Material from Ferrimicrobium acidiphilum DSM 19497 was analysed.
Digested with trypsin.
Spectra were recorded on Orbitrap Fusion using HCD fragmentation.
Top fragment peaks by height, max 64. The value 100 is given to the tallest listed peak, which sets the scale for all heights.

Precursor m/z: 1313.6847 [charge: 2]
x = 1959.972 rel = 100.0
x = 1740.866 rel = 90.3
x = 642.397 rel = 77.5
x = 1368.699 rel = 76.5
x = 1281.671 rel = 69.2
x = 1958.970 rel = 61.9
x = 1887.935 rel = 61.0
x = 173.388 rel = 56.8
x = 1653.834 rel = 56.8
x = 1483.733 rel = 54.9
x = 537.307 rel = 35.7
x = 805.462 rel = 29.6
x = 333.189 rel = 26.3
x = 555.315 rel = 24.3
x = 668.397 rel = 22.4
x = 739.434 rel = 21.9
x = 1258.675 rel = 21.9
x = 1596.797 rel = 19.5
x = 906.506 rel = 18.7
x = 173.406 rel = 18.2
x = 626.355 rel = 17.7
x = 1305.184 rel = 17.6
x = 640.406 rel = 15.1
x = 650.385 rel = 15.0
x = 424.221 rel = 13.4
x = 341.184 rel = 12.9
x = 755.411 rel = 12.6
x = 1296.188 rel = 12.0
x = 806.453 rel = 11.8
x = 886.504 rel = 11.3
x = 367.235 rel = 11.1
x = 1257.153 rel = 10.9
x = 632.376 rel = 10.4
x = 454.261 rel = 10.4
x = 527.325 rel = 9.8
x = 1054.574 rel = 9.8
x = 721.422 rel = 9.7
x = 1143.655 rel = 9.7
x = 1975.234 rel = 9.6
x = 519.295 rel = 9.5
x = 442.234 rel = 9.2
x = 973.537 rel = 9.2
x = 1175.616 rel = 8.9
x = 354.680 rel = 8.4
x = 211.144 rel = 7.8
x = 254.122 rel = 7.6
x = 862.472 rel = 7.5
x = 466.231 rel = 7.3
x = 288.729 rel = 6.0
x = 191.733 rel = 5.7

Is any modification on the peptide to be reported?
Nope.

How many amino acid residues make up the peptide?
Its length is 25 residues.

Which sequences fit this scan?
- LPVGSTIAFSGLDSPMFTYPLVGTR [0.99]

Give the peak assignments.
333.189: y3+ | 642.397: y6+ | 805.462: y7+ | 906.506: y8+ | 1281.671: y11+ | 1368.699: y12+ | 1483.733: y13+ | 1596.797: y14+ | 1653.834: y15+ | 1740.866: y16+ | 1887.935: y17+ | 1958.970: y18+ | 1257.153: y24++ | 211.144: b2+ | 367.235: b4+ | 454.261: b5+ | 555.315: b6+ | 668.397: b7+ | 739.434: b8+ | 886.504: b9+ | 973.537: b10+ | 1143.655: b12+ | 1258.675: b13+ | 527.325: y5-H2O+ | 537.307: b6-H2O+ | 650.385: b7-H2O+ | 721.422: b8-H2O+ | 640.406: a7+ | 1305.184: precursor-NH3++ | 341.184: internal PVGS | 442.234: internal PVGST | 1959.972: y18+ 13C

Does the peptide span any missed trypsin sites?
The peptide contains none.

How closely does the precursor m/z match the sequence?
The error is +1.4 ppm, given a calculated m/z of 1313.6829.